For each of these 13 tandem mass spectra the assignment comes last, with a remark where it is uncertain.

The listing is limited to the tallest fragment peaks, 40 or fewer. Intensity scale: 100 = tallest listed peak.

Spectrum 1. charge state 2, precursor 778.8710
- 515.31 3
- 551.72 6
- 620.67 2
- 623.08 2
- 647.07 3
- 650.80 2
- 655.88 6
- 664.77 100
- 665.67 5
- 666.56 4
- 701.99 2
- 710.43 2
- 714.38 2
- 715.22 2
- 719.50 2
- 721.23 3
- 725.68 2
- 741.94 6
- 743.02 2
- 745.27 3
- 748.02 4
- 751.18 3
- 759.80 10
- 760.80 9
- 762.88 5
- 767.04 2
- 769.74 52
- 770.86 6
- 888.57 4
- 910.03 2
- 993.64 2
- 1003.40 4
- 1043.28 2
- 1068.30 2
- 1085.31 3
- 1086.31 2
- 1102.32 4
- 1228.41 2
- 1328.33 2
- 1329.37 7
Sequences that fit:
1) EVPEVDEEEEKPK: probable, 95%
Monoisotopic mass: 1555.7253 Da; Matched intensity: 62%; Neutral mass: 1555.727 Da
Annotation: 551.72 y9 2+, 664.77 y11 2+, 714.38 y12 2+, 759.80 y6, 769.74 prec-H2O 2+, 888.57 y7, 1003.40 y8

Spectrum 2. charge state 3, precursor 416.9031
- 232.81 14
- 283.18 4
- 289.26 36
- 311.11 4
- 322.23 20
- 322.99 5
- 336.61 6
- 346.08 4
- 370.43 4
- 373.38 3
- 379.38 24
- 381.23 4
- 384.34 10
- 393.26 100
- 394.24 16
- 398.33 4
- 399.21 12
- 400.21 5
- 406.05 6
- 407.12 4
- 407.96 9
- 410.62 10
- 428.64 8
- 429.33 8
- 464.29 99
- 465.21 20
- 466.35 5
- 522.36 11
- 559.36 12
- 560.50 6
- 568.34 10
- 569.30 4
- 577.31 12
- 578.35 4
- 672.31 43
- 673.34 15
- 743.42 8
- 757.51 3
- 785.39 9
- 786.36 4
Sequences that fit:
1) VKDTDILAAFR: secure, 99%
Monoisotopic mass: 1247.6874 Da; Matched intensity: 71%; Neutral mass: 1247.687 Da
Annotation: 232.81 y4 2+, 289.26 y5 2+, 322.23 y2, 384.34 b7-H2O 2+ or y10 3+, 393.26 y3, 394.24 y3 isotope, 464.29 y4, 465.21 y4 isotope, 559.36 b5, 577.31 y5, 578.35 y5 isotope, 672.31 b6, 673.34 b6 isotope, 785.39 b7, 786.36 b7 isotope

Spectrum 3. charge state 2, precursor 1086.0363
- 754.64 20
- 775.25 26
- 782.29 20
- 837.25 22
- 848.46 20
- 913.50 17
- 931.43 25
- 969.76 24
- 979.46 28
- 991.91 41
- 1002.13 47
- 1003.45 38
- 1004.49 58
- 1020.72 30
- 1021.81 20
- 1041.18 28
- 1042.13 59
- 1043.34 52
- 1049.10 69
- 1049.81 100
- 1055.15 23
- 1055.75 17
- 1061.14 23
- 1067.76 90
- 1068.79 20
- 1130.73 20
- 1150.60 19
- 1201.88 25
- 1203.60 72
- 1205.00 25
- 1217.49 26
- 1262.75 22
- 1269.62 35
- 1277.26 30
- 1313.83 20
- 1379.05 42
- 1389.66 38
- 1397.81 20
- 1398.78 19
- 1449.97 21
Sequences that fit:
1) VEWTEHSVTVTGAPIDASSGK: probable, 90%
Monoisotopic mass: 2170.0542 Da; Matched intensity: 19%; Neutral mass: 2170.058 Da
Annotation: 782.29 b6, 1003.45 y11, 1150.60 b10-H2O, 1203.60 y13, 1269.62 b11, 1389.66 y15, 1397.81 b13, 1398.78 b13 isotope

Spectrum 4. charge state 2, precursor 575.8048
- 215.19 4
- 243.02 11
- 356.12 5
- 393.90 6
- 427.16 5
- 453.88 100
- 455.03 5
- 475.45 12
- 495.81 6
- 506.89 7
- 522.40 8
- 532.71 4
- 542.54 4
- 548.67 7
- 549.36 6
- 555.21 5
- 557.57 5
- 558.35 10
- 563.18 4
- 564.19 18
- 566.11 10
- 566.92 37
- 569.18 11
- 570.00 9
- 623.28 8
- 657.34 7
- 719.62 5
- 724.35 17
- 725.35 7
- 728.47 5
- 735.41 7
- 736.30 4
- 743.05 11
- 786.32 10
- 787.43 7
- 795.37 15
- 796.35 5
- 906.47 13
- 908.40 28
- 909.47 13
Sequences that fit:
1) LELATSLM[+15.9949]EK: secure, 99%
Monoisotopic mass: 1149.5951 Da; Matched intensity: 35%; Neutral mass: 1149.595 Da
Annotation: 215.19 a2, 243.02 b2, 356.12 b3, 427.16 b4, 566.92 prec-H2O 2+, 623.28 y5, 724.35 y6, 725.35 y6 isotope, 728.47 b7, 795.37 y7, 796.35 y7 isotope, 908.40 y8, 909.47 y8 isotope

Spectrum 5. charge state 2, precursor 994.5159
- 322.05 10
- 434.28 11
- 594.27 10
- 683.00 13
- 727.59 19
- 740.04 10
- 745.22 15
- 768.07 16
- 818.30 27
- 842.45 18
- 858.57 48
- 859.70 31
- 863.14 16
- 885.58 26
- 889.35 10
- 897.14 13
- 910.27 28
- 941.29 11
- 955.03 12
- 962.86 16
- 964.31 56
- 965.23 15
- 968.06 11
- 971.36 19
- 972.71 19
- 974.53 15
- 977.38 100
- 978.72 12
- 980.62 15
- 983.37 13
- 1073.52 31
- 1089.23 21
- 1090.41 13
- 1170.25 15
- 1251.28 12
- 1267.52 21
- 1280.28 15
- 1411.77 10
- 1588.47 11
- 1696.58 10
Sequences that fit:
1) DPNANIIM[+15.9949]LATGTGIAPFR: uncertain, 45%
Neutral mass: 1987.017 Da
Annotation: 322.05 y2, 818.30 y8, 1170.25 b11

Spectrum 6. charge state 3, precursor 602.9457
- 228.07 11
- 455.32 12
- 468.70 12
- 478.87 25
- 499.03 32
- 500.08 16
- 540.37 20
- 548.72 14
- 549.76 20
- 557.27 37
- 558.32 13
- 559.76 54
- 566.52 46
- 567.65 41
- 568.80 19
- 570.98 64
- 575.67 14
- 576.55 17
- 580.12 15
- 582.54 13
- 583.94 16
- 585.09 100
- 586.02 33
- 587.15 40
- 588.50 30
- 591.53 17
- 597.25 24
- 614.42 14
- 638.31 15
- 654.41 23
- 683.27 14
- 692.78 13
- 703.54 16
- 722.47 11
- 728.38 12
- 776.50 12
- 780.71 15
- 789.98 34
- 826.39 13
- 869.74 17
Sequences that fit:
1) VELSHGGGGGGGGGGGGGGGGGPR: probable, 90%
Monoisotopic mass: 1805.8153 Da; Matched intensity: 33%; Neutral mass: 1805.815 Da
Annotation: 478.87 y14 2+, 540.37 b14 2+, 557.27 y7, 558.32 y7 isotope, 559.76 b15-H2O 2+, 566.52 b5, 588.50 b16-H2O 2+, 614.42 y8, 654.41 b18 2+, 683.27 b19 2+, 728.38 y10, 789.98 y22 2+

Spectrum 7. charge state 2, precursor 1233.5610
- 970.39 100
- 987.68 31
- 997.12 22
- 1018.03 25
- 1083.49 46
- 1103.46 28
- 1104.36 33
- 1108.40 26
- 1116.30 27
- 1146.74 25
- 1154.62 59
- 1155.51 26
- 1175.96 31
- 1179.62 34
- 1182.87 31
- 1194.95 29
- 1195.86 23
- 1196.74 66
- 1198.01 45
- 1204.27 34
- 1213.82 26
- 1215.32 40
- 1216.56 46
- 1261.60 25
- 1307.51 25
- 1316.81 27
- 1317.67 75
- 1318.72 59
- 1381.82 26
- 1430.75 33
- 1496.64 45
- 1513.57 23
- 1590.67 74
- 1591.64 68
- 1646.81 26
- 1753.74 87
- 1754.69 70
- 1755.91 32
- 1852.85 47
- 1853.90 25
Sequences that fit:
1) ENGSIIVYDSAYAIYMSDDSPR: probable, 90%
Monoisotopic mass: 2465.1057 Da; Matched intensity: 48%; Neutral mass: 2465.107 Da
Annotation: 970.39 y8, 1083.49 y9, 1154.62 y10, 1155.51 y10 isotope, 1317.67 y11, 1318.72 y11 isotope, 1496.64 b14, 1590.67 y14, 1591.64 y14 isotope, 1753.74 y15, 1754.69 y15 isotope, 1852.85 y16, 1853.90 y16 isotope

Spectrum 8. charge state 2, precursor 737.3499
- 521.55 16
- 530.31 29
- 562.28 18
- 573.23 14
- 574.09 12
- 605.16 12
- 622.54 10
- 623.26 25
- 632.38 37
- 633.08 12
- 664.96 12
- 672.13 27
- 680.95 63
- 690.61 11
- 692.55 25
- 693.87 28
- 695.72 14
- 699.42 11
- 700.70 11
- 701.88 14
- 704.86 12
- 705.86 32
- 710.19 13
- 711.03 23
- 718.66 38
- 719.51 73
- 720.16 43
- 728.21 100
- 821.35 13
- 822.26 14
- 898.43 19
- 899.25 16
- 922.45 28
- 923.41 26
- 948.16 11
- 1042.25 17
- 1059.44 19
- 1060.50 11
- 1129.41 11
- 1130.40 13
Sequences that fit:
1) LPGFHTC[+57.0215]VGSGGER: probable, 90%
Monoisotopic mass: 1472.6830 Da; Matched intensity: 34%; Neutral mass: 1472.685 Da
Annotation: 530.31 y10 2+, 562.28 y6, 632.38 y12 2+, 680.95 y13 2+, 728.21 prec-H2O 2+, 821.35 y8, 922.45 y9, 1059.44 y10, 1060.50 y10 isotope

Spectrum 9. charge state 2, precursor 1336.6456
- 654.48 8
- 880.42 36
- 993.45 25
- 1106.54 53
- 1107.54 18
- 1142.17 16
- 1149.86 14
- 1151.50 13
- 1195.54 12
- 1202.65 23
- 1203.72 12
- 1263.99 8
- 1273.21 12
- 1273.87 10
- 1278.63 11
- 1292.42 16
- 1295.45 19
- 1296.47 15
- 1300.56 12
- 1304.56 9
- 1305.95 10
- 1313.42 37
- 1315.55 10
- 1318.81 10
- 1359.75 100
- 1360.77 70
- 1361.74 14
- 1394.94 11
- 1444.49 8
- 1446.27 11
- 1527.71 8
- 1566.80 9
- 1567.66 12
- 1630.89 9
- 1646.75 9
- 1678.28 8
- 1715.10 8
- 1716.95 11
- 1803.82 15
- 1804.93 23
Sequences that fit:
1) EQLFSTYSDNQPGVLIQVYEGER: uncertain, 45%
2) EQIFSTYSDNQPGVLIQVYEGER: uncertain, 45%
Mass alone cannot separate the I and L versions.
Neutral mass: 2671.277 Da
Annotation (top candidate): 880.42 y7, 993.45 y8, 1106.54 y9, 1107.54 y9 isotope, 1151.50 y20 2+, 1295.45 b11-H2O, 1313.42 b11, 1359.75 y12, 1360.77 y12 isotope, 1566.80 b14, 1716.95 y15, 1803.82 y16

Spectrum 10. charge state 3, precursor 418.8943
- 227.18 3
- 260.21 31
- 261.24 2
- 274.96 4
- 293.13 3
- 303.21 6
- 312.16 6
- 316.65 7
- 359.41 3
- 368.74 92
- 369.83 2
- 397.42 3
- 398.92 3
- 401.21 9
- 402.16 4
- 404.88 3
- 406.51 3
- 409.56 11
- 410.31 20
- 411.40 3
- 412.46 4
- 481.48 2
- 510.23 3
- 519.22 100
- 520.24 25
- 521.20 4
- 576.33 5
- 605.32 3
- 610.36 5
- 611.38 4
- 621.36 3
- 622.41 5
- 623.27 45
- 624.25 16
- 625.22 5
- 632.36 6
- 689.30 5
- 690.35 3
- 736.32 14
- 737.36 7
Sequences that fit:
1) HDVASLLPSSTK: probable, 90%
Monoisotopic mass: 1253.6616 Da; Matched intensity: 73%; Neutral mass: 1253.661 Da
Annotation: 260.21 y5 2+, 312.16 b6 2+, 316.65 y6 2+, 368.74 b7 2+, 510.23 b5, 519.22 y5, 520.24 y5 isotope, 623.27 b6, 624.25 b6 isotope, 632.36 y6, 736.32 b7, 737.36 b7 isotope

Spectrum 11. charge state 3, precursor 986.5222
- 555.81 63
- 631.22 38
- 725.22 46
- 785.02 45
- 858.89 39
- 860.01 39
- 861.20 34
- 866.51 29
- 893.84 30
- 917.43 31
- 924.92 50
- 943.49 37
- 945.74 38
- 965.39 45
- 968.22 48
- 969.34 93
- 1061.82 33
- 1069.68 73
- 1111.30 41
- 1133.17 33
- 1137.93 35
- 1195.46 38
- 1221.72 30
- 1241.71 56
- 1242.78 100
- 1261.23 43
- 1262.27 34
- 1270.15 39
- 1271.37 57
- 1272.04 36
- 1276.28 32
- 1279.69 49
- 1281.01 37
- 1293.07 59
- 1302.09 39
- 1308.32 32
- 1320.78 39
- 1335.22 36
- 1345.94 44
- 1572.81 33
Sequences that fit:
1) GTM[+15.9949]LGPDQPVILHMLDIPPAVESLNGVK: uncertain, 60%
Neutral mass: 2956.545 Da
Annotation: 917.43 y17 2+, 924.92 b17 2+, 1221.72 b12-NH3, 1241.71 y23 2+, 1270.15 y24 2+, 1271.37 b24 2+

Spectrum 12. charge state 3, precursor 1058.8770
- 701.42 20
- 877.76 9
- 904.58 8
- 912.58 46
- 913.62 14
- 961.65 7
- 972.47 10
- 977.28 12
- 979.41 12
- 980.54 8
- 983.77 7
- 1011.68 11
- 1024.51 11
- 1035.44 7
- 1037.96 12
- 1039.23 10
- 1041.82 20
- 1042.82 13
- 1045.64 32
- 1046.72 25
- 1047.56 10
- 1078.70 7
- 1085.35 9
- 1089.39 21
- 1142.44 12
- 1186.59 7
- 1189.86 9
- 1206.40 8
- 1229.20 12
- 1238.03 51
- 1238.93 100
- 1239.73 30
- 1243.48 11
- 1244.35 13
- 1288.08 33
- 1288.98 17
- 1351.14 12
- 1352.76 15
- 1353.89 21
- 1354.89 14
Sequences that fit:
1) LC[+57.0215]LSNIPSLSGPIPDSFGQLSSLQLM[+15.9949]DLR: probable, 90%
Monoisotopic mass: 3173.6101 Da; Matched intensity: 26%; Neutral mass: 3173.609 Da
Annotation: 701.42 b6, 904.58 y7, 983.77 b19-H2O 2+, 1045.64 y19 2+, 1078.70 y9, 1089.39 y20 2+, 1142.44 b11, 1238.03 y23 2+, 1351.14 y25 2+, 1352.76 b13

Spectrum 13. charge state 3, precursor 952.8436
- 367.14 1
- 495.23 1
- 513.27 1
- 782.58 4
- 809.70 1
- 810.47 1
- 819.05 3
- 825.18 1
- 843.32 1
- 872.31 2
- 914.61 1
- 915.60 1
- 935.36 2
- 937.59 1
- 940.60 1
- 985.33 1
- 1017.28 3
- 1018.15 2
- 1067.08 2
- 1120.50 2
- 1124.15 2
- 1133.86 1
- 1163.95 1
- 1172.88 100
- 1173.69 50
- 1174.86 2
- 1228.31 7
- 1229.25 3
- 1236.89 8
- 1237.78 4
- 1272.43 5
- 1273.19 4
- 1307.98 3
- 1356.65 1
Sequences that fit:
1) ELAAQPDVDGFLVGGASLKPEFVDIIR: probable, 90%
Monoisotopic mass: 2855.5069 Da; Matched intensity: 55%; Neutral mass: 2855.509 Da
Annotation: 935.36 b19 2+, 1017.28 y19 2+, 1124.15 y21 2+, 1172.88 y22 2+, 1236.89 y23 2+, 1272.43 y24 2+, 1307.98 y25 2+

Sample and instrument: The biological material was derived from Ceratopteris richardii. The enzyme used for digestion was trypsin. The mass spectrometer used for acquisition was Orbitrap Fusion. The fragment scans are low resolution (about ±0.5 m/z).